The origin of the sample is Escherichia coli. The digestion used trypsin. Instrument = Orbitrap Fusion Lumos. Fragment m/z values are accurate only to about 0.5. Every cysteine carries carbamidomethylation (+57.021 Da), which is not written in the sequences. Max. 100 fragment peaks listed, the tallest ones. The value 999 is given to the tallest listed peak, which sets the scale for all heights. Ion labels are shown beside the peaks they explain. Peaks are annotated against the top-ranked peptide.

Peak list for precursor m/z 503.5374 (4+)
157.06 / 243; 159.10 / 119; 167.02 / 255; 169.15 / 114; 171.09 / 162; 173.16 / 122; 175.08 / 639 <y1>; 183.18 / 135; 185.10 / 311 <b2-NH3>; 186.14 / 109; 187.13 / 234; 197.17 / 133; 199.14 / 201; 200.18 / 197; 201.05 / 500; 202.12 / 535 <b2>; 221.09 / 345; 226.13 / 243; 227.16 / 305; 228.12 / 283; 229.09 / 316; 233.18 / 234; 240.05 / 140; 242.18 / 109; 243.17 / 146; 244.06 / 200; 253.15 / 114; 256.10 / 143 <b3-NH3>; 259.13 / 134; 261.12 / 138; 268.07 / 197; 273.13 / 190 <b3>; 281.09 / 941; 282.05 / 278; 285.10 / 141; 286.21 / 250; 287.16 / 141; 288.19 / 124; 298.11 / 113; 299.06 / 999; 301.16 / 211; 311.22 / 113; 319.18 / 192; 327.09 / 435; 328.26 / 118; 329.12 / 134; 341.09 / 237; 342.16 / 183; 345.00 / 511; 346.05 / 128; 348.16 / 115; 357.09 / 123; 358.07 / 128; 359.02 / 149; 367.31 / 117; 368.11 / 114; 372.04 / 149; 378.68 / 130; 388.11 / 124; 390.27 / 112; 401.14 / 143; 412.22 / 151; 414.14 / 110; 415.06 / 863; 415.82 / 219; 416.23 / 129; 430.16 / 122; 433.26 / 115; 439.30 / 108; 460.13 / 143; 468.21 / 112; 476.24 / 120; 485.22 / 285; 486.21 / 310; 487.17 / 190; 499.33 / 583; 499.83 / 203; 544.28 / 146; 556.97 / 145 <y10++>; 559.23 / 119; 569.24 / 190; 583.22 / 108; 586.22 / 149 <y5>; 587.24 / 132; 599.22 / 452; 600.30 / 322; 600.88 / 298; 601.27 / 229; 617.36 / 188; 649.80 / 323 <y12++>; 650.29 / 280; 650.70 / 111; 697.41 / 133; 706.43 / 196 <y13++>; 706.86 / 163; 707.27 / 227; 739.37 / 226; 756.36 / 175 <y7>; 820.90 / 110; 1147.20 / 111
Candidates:
#1 SNAVDLIVSDKIGLPGTRR, very high
Molecular formula: C86H151N27O28
Calculated monoisotopic mass: 2010.1222 Da
Intensity explained: 13%
Bonds covered: 8 of 18
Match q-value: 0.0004
Protein match: L-aspartate oxidase (nadB, P10902)
Species: Escherichia coli
Precursor neutral mass: 2010.120 Da